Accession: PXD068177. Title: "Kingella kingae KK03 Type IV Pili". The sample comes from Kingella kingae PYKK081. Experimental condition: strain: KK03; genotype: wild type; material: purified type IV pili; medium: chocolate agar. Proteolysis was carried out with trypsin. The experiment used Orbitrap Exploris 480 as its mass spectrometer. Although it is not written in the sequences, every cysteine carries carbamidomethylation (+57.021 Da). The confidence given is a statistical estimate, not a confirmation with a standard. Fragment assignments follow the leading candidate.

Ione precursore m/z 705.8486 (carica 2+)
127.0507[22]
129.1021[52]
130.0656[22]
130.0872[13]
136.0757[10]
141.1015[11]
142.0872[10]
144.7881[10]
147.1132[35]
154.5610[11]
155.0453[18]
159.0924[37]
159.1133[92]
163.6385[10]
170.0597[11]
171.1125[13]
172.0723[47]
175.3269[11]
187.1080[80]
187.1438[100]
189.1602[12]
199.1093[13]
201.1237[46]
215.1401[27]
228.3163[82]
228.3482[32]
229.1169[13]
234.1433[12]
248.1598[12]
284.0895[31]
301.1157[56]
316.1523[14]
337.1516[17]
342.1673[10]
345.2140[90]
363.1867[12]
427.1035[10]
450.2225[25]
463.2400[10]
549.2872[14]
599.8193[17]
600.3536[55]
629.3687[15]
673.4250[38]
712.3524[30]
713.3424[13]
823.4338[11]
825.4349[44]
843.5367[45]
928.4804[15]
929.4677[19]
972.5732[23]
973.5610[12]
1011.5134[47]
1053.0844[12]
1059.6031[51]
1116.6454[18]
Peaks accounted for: {"129.1021": "y1-H2O", "130.0872": "y1-NH3", "136.0757": "imm(Y)", "147.1132": "y1", "155.0453": "b2-NH3", "159.0924": "imm(W)", "172.0723": "b2", "234.1433": "y2", "284.0895": "b3-NH3", "301.1157": "b3", "316.1523": "internal VSE", "363.1867": "y3", "450.2225": "y4", "549.2872": "y5", "712.3524": "y6", "825.4349": "y7", "1011.5134": "y8"}
Peptide call: GNEVWIYVSESK
Est. probability: 0.99
Alternative assignments: none close
Monoisotopic mass: 1409.6827 Da; Bonds covered: 10 of 11; From protein: Type IV pilus biogenesis and competence protein pilQ (pilQ, A0AAX2J4L8); Species: Kingella kingae; Observed mass: 1409.683 Da; Order taken from the database: G1-N2